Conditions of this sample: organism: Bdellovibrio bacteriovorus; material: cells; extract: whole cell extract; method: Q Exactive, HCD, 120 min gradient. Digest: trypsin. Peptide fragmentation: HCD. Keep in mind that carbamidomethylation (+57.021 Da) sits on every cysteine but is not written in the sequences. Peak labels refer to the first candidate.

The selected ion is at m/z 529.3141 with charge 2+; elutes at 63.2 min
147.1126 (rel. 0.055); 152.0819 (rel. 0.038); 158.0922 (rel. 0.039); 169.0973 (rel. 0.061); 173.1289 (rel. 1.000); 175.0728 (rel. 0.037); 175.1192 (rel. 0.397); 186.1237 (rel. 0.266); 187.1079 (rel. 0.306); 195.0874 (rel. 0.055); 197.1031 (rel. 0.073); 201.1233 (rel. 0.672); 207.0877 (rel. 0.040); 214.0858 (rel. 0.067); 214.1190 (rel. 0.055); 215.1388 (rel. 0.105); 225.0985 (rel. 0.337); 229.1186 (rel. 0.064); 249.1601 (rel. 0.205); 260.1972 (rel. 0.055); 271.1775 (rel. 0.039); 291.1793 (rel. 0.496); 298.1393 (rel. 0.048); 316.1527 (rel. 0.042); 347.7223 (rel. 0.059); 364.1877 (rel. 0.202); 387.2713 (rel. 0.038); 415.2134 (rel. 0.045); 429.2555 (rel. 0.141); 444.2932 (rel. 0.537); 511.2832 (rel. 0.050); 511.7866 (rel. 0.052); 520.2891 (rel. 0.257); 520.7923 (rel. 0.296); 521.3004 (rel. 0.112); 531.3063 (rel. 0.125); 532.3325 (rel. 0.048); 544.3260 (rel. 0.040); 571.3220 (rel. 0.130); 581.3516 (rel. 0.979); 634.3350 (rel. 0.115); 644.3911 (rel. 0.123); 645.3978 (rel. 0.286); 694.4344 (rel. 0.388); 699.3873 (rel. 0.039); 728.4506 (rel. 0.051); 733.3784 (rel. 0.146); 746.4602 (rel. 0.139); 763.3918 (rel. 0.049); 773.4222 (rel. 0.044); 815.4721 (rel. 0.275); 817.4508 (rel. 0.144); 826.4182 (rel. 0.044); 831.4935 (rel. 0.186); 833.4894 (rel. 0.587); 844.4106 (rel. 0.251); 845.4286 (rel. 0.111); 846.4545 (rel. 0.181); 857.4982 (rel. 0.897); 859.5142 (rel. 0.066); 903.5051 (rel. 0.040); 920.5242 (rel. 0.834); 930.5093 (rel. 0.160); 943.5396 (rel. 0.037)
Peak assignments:
y1-NH3: 158.0922
a2: 173.1289
y1: 175.1192
internal HG: 195.0874
b2: 201.1233
y5^2+: 291.1793
y6^2+: 347.7223
b3: 364.1877
y3: 387.2713
y7^2+: 429.2555
y4: 444.2932
parent-NH3^2+: 520.7923
y5: 581.3516
y6: 694.4344
y7: 857.4982
Suggested sequence: TVYIHGLVR [confident, 98%]
Modifications: none
Elemental formula: C49H80N14O12
Calculated mass: 1056.6080 Da
Share of listed intensity explained: 48%
Cleavages seen: 6 of 8
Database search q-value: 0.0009
Protein: Valine--tRNA ligase (valS, Q6MQK8)
Position in protein: 513-521
Organism: Bdellovibrio bacteriovorus
Order taken from the database: T1-V2, L7-V8